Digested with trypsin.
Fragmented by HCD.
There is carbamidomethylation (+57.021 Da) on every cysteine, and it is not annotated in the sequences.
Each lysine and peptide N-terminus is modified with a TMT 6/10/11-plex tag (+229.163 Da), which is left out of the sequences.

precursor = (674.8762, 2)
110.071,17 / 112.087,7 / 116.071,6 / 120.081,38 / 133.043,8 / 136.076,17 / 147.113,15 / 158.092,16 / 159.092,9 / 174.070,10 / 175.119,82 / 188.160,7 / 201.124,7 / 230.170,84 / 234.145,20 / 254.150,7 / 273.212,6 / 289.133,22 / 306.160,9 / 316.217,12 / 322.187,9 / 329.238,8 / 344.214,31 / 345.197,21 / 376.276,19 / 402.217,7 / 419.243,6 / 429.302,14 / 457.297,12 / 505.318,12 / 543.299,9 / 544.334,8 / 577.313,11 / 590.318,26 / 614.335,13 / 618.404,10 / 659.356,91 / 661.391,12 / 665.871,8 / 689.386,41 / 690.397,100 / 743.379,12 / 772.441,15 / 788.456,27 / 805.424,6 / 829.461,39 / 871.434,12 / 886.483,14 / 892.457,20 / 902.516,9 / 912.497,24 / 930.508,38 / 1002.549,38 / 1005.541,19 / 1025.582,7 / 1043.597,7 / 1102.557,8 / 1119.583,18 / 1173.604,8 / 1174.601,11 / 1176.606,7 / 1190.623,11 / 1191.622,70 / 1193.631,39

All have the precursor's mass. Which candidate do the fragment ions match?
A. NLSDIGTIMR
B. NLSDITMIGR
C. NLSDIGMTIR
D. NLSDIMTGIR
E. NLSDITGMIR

A
Counting the matched b and y ions gives 16 for A, 11 for B, 12 for C, 11 for D and 13 for E.

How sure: confident, 99%
Fragment matches:
- y1, 175.119
- y2, 306.160
- y3, 419.243
- y5, 577.313
- y6, 690.397
- y7, 805.424
- y8, 892.457
- y9, 1005.541
- b1, 344.214
- b2, 457.297
- b3, 544.334
- b4, 659.356
- b5, 772.441
- b6, 829.461
- b7, 930.508
- b8, 1043.597
- y1-NH3, 158.092
- y2-NH3, 289.133
- y3-NH3, 402.217
- b7-H2O, 912.497
- b8-H2O, 1025.582
- a1, 316.217
- a2, 429.302
- a7, 902.516
- p-H2O 2+, 665.871
- int(LS), 201.124
- immonium R-NH3, 112.087
- tag ion, 230.170